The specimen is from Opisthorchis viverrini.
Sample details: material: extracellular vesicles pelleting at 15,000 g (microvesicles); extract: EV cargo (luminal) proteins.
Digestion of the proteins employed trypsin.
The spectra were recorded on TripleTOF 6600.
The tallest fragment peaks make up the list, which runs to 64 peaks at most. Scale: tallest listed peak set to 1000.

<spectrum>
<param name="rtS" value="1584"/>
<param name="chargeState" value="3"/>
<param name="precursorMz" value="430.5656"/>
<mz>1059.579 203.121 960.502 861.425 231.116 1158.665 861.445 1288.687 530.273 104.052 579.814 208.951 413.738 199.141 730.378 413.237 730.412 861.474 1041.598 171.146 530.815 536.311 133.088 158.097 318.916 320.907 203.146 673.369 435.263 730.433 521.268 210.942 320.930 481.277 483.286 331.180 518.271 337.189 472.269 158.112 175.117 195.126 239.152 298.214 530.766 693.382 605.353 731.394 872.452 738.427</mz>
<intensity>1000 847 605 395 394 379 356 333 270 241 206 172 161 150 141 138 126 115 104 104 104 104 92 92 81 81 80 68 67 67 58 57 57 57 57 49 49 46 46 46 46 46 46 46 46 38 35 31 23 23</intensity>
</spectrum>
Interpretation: MVVVMGHTFIR
ID confidence: 99%
Molecular formula: C58H96N16O13S2 | Error: -2.7 ppm | Explained intensity: 56% | Bond coverage: 9 of 10 | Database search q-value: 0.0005 | Protein: Peptidase M60 domain-containing protein (X801_06948, A0A1S8WRW9) | Residues the ladder does not order: F9-I10
Annotation:
| m/z | ion |
|---|---|
| 175.117 | y1 |
| 435.263 | y3 |
| 536.311 | y4 |
| 673.369 | y5 |
| 337.189 | y5^2 |
| 730.412 | y6 |
| 861.445 | y7 |
| 960.502 | y8 |
| 1059.579 | y9 |
| 1158.665 | y10 |
| 579.814 | y10^2 |
| 231.116 | b2 |
| 203.121 | a2 |
| 104.052 | Imm-M |